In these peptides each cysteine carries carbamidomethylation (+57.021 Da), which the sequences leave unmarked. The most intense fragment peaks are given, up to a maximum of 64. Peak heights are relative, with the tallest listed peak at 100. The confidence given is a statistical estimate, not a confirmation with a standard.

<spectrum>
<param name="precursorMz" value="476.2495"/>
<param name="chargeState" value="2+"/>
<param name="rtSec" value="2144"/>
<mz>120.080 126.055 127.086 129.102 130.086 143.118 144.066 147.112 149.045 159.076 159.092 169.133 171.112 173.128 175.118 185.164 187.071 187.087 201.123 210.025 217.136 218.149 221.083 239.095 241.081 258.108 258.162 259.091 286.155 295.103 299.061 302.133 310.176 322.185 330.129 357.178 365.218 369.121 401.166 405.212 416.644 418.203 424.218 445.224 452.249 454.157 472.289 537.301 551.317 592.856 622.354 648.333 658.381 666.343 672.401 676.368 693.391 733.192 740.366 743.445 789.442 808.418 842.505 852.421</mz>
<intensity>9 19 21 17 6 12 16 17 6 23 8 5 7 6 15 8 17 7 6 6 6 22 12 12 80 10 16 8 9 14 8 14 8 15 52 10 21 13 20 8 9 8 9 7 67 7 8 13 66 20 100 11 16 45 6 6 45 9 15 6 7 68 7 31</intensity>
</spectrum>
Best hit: VWELNYK
Conf.: 99%
Modified residues: none
Calculated mass: 950.4862 Da
Intensity explained: 17%
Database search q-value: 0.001
Matched peaks: y5 = 666.343, y6 = 852.421, y1 = 147.112, y1-H2O = 129.102, a2 = 258.162, y4 = 537.301, y5-H2O = 648.333, b2 = 286.155, y3 = 424.218, y2 = 310.176, y6-NH3++ = 418.203, immonium W = 159.092, y1-NH3 = 130.086

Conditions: The protease here was trypsin. The instrument was LTQ Orbitrap Elite, and the fragmentation method was HCD.